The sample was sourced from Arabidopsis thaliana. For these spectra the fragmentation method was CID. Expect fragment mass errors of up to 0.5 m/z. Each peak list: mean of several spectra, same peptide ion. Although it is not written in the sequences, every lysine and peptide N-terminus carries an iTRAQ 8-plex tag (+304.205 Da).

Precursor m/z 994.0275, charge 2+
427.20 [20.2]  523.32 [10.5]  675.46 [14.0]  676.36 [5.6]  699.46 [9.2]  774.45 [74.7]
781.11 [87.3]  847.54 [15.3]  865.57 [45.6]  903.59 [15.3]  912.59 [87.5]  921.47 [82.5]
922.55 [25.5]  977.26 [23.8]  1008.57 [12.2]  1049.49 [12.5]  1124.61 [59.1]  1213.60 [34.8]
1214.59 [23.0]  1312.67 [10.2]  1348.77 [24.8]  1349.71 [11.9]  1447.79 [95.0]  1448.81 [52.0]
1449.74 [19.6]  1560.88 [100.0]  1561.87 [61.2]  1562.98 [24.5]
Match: LEQVFSDPQVLNFF
Estimated confidence: 99%
Theoretical neutral mass: 1986.0405 Da
Protein match: ATP synthase subunit delta, chloroplastic (ATPD, Q9SSS9)
Protein positions: 79-92
Taxon: Arabidopsis thaliana
Peak assignments: 1560.88 -> b(11) | 1447.79 -> b(10) | 921.47 -> b(5) | 774.45 -> b(4) | 1561.87 -> b(11)+i | 1448.81 -> b(10)+i | 1213.60 -> y(10) | 922.55 -> b(5)+i | 1348.77 -> b(9) | 1214.59 -> y(10)+i | 427.20 -> y(3) | 847.54 -> y(7)-17 | 903.59 -> b(5)-18 | 675.46 -> b(3) | 1049.49 -> y(9)-17 | 1008.57 -> b(6) | 1349.71 -> b(9)+i | 523.32 -> y(4)-17 | 1312.67 -> y(11) | 676.36 -> b(3)+i